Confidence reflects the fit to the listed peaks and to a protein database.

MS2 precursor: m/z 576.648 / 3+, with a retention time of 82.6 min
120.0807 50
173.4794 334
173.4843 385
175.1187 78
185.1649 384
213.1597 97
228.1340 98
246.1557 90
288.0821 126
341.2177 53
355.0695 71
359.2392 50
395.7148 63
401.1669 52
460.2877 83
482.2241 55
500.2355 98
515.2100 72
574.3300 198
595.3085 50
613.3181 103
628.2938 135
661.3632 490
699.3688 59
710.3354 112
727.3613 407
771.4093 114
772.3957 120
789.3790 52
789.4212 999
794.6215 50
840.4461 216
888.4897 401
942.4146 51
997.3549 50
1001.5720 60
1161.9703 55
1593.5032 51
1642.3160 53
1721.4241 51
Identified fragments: y1 at 175.1187 | a2 at 185.1649 | b2 at 213.1597 | internal-LN at 228.1340 | y2 at 246.1557 | internal-DGD at 288.0821 | internal-LNI at 341.2177 | y3 at 359.2392 | internal-DGDL at 401.1669 | y4 at 460.2877 | b5-H2O at 482.2241 | b5 at 500.2355 | y5 at 574.3300 | b6-H2O at 595.3085 | b6 at 613.3181 | y6 at 661.3632 | a7 at 699.3688 | b7-NH3 at 710.3354 | b7 at 727.3613 | y7-H2O at 771.4093 | y7-NH3 at 772.3957 | y7 at 789.4212 | b8 at 840.4461 | y8 at 888.4897 | y9 at 1001.5720
Call: LVDGDLNIVQSNTIAR [very high]
Modified residues: none
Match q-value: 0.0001
From protein: glutathione transferase (CHLRE_17g742300v5, A0A2K3CRU8)
Location: 54-69

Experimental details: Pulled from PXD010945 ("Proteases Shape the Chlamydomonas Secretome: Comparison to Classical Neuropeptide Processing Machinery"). Material from Chlamydomonas reinhardtii was analysed. Sample conditions: material: soluble secretome of mating gametes; extract: SDS-PAGE gel slice, tryptic digest. Peptides were generated by digestion with trypsin. Acquisition details: instrument Orbitrap Fusion, fragmentation HCD.